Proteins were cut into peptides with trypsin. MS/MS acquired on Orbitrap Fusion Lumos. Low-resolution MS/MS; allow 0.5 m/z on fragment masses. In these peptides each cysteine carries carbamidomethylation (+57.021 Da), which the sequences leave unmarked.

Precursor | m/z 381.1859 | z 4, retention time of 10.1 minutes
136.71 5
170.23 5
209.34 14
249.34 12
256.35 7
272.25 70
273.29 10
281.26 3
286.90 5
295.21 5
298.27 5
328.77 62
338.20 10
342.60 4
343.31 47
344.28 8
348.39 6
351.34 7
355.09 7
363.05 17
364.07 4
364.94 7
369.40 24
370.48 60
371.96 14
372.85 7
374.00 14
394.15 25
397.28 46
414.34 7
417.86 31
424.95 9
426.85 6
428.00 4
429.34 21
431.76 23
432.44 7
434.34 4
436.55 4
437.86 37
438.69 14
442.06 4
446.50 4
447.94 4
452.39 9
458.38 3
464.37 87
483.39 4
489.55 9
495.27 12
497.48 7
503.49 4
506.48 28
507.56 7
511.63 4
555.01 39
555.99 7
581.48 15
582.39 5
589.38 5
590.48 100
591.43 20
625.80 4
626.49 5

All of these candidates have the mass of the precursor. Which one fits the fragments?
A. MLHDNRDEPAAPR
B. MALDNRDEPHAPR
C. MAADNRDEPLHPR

Answer: A

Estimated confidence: secure, 99%
Ions assigned: 249.34 b4²⁺, 272.25 y2, 343.31 y3, 369.40 y7-H2O²⁺, 370.48 b9³⁺, 394.15 b10³⁺, 414.34 y4, 417.86 b11³⁺, 464.37 y12³⁺, 506.48 b8²⁺, 555.01 b9²⁺, 581.48 b10-H2O²⁺, 590.48 b10²⁺